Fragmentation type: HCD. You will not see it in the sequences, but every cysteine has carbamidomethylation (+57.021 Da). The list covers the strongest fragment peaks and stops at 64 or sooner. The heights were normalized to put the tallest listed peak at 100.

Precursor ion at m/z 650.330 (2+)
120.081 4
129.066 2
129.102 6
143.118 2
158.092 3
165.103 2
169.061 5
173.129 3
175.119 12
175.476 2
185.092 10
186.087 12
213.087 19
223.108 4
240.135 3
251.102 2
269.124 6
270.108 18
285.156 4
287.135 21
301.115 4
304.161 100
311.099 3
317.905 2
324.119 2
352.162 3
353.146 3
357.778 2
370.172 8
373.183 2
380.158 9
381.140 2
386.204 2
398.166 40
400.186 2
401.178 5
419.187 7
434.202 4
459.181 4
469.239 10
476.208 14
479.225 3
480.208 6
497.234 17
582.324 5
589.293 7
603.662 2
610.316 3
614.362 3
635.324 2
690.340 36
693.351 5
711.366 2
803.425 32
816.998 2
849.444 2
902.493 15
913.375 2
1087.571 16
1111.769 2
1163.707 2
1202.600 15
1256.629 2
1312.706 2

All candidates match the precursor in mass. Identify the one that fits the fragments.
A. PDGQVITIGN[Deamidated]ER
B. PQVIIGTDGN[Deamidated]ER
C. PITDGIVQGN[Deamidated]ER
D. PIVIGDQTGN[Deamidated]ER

A (PDGQVITIGN[Deamidated]ER).

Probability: 99%
Labelled peaks:
y1-NH3	158.092
y1	175.119
a2	185.092
int(GQ)	186.087
b2	213.087
b3	270.108
int(GQV)	285.156
y2-NH3	287.135
int(DGQ)	301.115
y2	304.161
a4	370.172
b4-H2O	380.158
b4-NH3	381.140
b4	398.166
y3-H2O	401.178
y3	419.187
y4-NH3	459.181
a5	469.239
y4	476.208
b5-H2O	479.225
b5-NH3	480.208
b5	497.234
a6	582.324
y5	589.293
b6	610.316
y6	690.340
b7-H2O	693.351
b7	711.366
y7	803.425
y8	902.493
y10	1087.571
y11	1202.600